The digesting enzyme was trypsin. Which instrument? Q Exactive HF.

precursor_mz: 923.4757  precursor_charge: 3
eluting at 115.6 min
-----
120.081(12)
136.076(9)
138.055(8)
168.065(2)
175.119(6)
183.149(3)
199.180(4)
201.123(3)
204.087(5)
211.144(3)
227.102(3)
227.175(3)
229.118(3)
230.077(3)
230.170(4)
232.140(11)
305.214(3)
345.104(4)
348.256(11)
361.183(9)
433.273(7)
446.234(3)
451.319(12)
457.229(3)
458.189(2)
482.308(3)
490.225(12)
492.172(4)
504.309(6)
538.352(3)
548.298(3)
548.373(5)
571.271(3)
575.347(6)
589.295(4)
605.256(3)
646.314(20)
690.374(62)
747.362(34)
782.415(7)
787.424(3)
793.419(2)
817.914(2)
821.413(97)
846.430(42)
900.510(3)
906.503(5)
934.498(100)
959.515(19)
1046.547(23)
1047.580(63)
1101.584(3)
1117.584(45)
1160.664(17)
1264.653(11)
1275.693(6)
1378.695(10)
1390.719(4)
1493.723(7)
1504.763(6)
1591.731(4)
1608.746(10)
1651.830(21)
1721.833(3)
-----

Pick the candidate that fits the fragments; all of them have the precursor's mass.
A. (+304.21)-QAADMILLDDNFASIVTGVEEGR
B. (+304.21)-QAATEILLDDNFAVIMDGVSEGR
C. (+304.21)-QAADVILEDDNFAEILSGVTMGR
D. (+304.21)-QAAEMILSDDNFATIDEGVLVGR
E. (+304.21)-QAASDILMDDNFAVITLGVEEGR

Choice A, (+304.21)-QAADMILLDDNFASIVTGVEEGR. b and y ions matched to peaks: 28 for A, 6 for B, 6 for C, 7 for D and 10 for E.

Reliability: very strong
Peak annotations: 934.498 (b6+), 821.413 (b5+), 1047.580 (b7+), 690.374 (b4+), 1117.584 (y11+), 846.430 (y8+), 747.362 (y7+), 1046.547 (y10+), 1651.830 (b12+), 646.314 (y6+), 959.515 (y9+), 1160.664 (b8+), 120.081 (immonium F), 490.225 (y4+), 232.140 (y2+), 1264.653 (y12+), 1608.746 (y15+), 1378.695 (y13+), 361.183 (y3+), 1493.723 (y14+), 433.273 (b1+), 504.309 (b2+), 175.119 (y1+), 1504.763 (b11+), 1275.693 (b9+), 575.347 (b3+), 906.503 (a6+), 1390.719 (b10+), 199.180 (IL-CO internal), 589.295 (y5+), 1591.731 (y15-NH3+), 492.172 (DDNF internal), 345.104 (DDN internal), 457.229 (LLDD internal), 229.118 (LD internal), 1721.833 (y16+), 230.077 (DN internal), 201.123 (SI internal), 227.175 (IL internal), 305.214 (cleaved tag), 793.419 (a5+), 458.189 (LDDN internal)